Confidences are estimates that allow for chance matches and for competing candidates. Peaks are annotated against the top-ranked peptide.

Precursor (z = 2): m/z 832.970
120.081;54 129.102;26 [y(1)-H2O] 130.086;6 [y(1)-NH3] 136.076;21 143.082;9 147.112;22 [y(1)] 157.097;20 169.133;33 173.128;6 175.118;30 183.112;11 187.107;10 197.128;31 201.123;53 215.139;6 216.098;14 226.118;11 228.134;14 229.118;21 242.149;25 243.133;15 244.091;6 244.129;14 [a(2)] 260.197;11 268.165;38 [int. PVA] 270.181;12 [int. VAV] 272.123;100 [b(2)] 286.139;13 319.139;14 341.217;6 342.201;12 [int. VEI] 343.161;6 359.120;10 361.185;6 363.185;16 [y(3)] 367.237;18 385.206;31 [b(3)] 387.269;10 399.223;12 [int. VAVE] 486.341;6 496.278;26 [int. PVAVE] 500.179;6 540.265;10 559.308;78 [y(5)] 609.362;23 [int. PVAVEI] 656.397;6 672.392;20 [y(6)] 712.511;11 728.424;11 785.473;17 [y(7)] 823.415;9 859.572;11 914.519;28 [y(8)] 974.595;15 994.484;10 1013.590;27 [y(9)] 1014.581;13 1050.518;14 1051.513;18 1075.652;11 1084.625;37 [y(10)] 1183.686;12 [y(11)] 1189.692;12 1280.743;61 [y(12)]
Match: [Carbamyl]-DLLPVAVEILPVSEK
How sure: almost certain, 99%
Modifications: carbamylation on the N-terminus
Explained intensity: 49%
From protein: Helicase SRCAP (SRCAP, Q6ZRS2)
Position in protein: 2584-2598
Neutral mass: 1663.925 Da
Residues whose order the peaks leave open: D1-L2, P11-V12, S13-E14

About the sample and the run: Biological source: Homo sapiens. Conditions of this sample: run type: fraction series; strain: HEK293; material: cells; dose: 250 µg peptide; fraction: 01. The peptides result from digestion with trypsin. These are HCD spectra.